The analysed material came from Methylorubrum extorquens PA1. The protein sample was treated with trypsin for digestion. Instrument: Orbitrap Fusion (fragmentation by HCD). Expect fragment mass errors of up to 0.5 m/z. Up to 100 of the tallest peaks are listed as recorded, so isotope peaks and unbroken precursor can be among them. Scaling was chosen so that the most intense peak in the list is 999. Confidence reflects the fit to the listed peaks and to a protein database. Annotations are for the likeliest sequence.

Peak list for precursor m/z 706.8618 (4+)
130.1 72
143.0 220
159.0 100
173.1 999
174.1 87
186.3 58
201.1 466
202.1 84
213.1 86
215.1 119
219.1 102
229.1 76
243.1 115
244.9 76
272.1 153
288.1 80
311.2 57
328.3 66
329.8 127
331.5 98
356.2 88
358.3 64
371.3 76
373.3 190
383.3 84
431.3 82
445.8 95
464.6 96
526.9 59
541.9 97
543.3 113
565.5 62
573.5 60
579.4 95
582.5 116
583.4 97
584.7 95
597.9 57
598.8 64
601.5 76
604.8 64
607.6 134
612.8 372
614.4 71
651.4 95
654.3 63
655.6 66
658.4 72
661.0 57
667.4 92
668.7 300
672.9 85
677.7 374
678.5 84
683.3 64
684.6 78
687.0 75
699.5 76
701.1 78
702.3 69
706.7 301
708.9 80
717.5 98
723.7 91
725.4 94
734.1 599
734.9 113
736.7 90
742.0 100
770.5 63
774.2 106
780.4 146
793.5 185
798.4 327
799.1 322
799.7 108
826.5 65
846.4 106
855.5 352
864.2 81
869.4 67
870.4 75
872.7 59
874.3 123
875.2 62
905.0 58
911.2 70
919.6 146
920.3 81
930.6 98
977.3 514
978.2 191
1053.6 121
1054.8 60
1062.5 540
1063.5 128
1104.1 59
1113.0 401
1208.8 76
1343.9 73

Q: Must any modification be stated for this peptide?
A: Nope.

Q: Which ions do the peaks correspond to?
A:
mz,ion
582.5,y5
869.4,y8 +GDD
612.8,y12(2+)
677.7,y13(2+) +E
734.1,y14(2+) +I
798.4,y15(2+) +E
919.6,y17(2+) +EI
977.3,y18(2+) +D
1062.5,y20(2+) +GL
201.1,b2 +SL
431.3,b4 +ET
601.5,b6 +GL
130.1,y1-NH3
173.1,a2
1113.0,y21(2+) or b22-H2O(2+)

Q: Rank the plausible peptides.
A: SLETGLTGLDEIEIEGLGKGDDHNAIK [99%]

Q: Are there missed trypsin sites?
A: n = 1; after K19.

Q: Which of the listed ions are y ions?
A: y5, y8, y12, y13, y14, y15, y17, y18 and y20.